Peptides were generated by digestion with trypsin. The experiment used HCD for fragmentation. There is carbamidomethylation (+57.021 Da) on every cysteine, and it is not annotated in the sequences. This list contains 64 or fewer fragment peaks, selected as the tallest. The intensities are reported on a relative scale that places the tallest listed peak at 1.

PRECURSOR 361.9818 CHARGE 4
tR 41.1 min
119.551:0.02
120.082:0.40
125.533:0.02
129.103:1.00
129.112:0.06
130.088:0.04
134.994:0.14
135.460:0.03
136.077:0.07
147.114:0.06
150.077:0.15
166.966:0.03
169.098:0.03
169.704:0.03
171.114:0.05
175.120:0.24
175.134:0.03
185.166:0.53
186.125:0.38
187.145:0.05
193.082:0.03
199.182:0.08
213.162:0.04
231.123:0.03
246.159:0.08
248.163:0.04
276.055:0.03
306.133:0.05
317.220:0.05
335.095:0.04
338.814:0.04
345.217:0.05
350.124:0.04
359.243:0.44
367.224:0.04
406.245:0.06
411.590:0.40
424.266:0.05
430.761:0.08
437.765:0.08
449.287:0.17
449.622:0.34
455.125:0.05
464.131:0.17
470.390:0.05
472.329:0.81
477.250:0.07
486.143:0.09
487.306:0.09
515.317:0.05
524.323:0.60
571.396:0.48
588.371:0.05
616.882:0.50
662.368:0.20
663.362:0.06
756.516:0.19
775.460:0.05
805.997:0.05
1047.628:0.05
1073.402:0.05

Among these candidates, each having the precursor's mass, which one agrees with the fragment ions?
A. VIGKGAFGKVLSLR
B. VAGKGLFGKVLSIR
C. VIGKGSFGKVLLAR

Choice C, VIGKGSFGKVLLAR. The matched b and y ions number 9 for A, 4 for B and 15 for C.

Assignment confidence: 0.99
Peak labels: 120.082 F immonium | 171.114 int IG | 175.120 y1 | 185.166 a2 | 186.125 int GK | 213.162 b2 | 246.159 y2 | 359.243 y3 | 411.590 y12+++ | 424.266 b13+++ | 437.765 b9++ | 449.287 y13+++ | 472.329 y4 | 515.317 y10-H2O++ | 524.323 y10++ | 571.396 y5 | 588.371 y11++ | 616.882 y12++ | 756.516 y7 | 1047.628 y10